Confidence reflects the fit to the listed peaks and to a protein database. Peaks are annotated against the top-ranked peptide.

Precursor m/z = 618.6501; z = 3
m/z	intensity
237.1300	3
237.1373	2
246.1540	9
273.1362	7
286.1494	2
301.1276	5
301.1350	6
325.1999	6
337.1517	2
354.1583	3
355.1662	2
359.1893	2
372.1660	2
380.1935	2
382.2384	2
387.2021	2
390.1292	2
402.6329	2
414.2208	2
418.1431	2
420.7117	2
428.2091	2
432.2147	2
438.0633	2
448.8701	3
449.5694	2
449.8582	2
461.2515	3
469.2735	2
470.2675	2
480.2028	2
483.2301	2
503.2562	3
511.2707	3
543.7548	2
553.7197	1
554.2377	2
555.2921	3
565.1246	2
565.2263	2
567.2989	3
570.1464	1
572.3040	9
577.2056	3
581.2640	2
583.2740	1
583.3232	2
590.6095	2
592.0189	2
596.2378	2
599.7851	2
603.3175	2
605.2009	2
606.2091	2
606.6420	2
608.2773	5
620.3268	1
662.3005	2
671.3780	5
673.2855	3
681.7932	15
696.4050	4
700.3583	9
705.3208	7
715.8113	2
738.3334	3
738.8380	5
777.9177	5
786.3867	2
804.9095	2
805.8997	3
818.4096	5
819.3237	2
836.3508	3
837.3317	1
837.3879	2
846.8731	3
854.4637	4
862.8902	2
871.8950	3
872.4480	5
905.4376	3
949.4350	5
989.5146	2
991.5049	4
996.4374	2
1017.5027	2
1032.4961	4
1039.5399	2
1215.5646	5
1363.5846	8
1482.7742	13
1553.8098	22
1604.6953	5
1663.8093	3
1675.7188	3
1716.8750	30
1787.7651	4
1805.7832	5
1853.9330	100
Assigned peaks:
246.15 y2
603.32 y5
700.36 y6
432.21 y7++
1482.77 y13
1553.81 y14
1716.88 y15
301.13 b2
372.17 b3
991.50 b9
804.91 b14++
1017.50 y9-H2O
354.16 b3-H2O
273.14 a2
1853.93 parent
325.20 APR internal
Assignment: HYAPRPPTAYPLEDAR
Confidence in the match: probable
Modified residues: none | Error: +3.5 ppm | Backbone bonds with an ion: 7 of 15 | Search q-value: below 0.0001 | Taxon: Caulobacter vibrioides

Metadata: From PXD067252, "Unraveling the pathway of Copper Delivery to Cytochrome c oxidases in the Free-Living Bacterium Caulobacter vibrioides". Sample species: Caulobacter vibrioides NA1000. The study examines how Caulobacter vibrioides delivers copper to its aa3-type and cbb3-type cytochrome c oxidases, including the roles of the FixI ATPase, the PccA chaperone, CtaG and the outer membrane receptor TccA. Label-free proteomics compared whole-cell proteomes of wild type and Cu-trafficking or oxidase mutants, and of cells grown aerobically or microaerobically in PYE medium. Conditions of this sample: strain: NA1000; material: whole cells. Digestion of the proteins employed trypsin. Instrument = timsTOF Pro.